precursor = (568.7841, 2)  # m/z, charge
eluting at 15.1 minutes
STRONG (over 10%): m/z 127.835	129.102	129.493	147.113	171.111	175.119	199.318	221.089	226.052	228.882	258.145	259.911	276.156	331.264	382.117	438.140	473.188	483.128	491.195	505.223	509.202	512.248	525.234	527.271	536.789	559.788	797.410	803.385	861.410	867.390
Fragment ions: 129.102: y1-H2O | 147.113: y1 | 171.111: b2 | 258.145: y2-H2O | 276.156: y2 | 505.223: y4 | 512.248: y9++ | 536.789: precursor-CH4SO++ | 559.788: precursor-H2O++ | 797.410: b8-CH4SO | 803.385: y7-CH4SO | 861.410: b8 | 867.390: y7
Best match: LGVSM[+15.9949]KNDEK (almost certain, 99%)
Modified residues: oxidation on M5
Molecular formula: C46H81N13O18S
Calculated mass: 1135.5543 Da
Bonds covered: 6 of 9
Source protein: Elongation factor 2 (LOS1, Q9ASR1)
Protein positions: 301-310
Taxon: Arabidopsis thaliana
Neutral mass: 1135.554 Da
Order taken from the database: S4-K6, N7-D8

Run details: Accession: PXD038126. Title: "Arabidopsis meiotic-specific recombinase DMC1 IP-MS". Sampled organism(s): Arabidopsis thaliana. Anti-FLAG immunoprecipitation; reduction with DTT, acrylamide alkylation, FASP trypsin digestion; nanoLC (EASY-nLC 1200, C18) coupled to Orbitrap Fusion Lumos, HCD data-dependent MS/MS; Proteome Discoverer/Mascot search with lysine ubiquitination. Conditions of this sample: treatment: anti-FLAG immunoprecipitation. Protease used: trypsin. The mass spectrometer used was Orbitrap Fusion Lumos, with HCD as the fragmentation method.